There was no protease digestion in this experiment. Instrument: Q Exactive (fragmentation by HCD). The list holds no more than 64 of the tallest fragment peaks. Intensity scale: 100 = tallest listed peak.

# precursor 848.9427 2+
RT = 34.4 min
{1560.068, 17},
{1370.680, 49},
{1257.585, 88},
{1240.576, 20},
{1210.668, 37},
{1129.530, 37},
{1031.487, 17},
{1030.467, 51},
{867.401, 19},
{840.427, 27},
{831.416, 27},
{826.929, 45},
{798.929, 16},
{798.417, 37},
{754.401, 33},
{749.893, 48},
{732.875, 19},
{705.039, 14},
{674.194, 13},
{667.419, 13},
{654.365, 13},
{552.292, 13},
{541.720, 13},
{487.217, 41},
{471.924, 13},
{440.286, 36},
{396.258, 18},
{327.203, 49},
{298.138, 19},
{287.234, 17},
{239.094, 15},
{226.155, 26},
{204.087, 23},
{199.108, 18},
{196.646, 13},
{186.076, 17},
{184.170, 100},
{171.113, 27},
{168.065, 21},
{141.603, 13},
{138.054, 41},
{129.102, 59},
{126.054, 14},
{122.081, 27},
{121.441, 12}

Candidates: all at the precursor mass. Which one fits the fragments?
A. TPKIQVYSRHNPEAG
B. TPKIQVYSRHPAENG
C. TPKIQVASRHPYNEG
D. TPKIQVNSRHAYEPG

B

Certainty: 99%
Explained peaks:
a2 171.113
b2 199.108
internal-PK 226.155
internal-PAE 298.138
b3 327.203
b4 440.286
y5 487.217
b11++ 654.365
b6 667.419
y13++ 749.893
b13++ 754.401
y14++ 798.417
p-NH3++ 840.427
y8 867.401
y9 1030.467
y10 1129.530
b10 1210.668
y11-NH3 1240.576
y11 1257.585
y12 1370.680